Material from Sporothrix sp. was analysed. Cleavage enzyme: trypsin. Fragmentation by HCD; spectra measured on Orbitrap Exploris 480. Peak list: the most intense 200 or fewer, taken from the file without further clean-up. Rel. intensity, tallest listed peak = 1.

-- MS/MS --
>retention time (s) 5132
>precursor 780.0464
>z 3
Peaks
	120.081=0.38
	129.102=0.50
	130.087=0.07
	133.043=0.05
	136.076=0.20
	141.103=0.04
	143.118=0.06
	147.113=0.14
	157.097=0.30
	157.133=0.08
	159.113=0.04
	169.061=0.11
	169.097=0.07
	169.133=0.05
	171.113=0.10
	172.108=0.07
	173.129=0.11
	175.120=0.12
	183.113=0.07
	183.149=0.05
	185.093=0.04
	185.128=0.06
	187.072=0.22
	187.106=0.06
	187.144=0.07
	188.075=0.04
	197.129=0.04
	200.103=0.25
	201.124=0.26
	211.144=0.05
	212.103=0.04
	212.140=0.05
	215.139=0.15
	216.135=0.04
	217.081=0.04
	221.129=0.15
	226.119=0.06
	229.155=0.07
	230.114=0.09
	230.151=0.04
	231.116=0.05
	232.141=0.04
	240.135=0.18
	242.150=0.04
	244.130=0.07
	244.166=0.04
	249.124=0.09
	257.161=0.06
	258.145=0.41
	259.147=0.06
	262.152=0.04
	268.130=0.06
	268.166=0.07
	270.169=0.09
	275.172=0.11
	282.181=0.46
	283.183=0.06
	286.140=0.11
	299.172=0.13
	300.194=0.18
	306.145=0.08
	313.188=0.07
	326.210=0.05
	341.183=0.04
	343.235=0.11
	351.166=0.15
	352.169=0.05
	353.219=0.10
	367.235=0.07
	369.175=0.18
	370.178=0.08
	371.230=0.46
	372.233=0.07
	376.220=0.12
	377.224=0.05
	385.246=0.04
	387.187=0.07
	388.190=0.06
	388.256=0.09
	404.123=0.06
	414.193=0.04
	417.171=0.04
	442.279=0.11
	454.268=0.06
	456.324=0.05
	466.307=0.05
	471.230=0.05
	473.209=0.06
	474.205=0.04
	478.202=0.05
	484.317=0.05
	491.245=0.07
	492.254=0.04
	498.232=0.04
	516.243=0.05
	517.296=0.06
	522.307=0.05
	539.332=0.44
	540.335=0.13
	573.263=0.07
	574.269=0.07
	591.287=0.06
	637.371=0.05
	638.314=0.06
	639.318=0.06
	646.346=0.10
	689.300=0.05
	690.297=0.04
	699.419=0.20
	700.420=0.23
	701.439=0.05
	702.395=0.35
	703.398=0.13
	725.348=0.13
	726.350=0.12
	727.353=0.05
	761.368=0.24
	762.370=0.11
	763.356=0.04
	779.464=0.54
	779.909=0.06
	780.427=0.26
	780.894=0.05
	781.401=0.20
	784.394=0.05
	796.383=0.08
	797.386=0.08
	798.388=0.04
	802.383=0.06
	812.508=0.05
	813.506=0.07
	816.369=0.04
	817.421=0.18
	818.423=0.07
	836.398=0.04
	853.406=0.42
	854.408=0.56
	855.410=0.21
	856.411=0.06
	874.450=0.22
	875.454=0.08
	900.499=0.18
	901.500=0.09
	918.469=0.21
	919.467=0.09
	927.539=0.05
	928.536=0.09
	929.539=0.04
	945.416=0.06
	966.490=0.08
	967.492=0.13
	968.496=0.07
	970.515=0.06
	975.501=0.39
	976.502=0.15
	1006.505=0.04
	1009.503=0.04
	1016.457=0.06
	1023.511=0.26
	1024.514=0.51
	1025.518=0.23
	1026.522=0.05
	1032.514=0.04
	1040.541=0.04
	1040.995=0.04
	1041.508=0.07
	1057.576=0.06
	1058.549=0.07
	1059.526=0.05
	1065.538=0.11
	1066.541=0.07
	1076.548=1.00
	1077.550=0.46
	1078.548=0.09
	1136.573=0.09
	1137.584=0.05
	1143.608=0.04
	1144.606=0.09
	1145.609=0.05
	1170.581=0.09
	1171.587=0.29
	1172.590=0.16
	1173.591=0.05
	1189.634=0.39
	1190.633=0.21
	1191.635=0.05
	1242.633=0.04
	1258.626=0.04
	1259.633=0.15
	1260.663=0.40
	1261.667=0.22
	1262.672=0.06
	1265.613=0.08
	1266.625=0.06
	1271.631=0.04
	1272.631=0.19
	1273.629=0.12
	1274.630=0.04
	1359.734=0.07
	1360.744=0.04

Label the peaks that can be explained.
[(120.081, "immonium F"), (129.102, "a1"), (133.043, "immonium C(cam)"), (136.076, "immonium Y"), (157.097, "b1"), (175.120, "y1"), (230.151, "a2"), (232.141, "y2"), (240.135, "b2-H2O"), (258.145, "b2"), (259.147, "b2 M+1"), (268.130, "int. TPS-H2O"), (268.166, "int. PLG"), (270.169, "y5 2+"), (286.140, "int. TPS"), (313.188, "int. PSK"), (442.279, "y4"), (522.307, "y5-NH3"), (539.332, "y5"), (540.335, "y5 M+1"), (702.395, "y6"), (703.398, "y6 M+1"), (797.386, "b7-NH3"), (798.388, "b7-NH3 M+1"), (817.421, "y7"), (818.423, "y7 M+1"), (918.469, "y8"), (919.467, "y8 M+1"), (1040.995, "y18 2+"), (1065.538, "y9"), (1066.541, "y9 M+1"), (1136.573, "y10"), (1137.584, "y10 M+1"), (1265.613, "y11"), (1266.625, "y11 M+1")]

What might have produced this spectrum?
* [+43.0058]-LTPSKPM[+15.9949]C[+57.0215]VEAFTDYPPLGR 90%

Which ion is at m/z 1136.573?
Peak m/z 1136.573 -> y10: the last 10 residues (AFTDYPPLGR), charge 1+.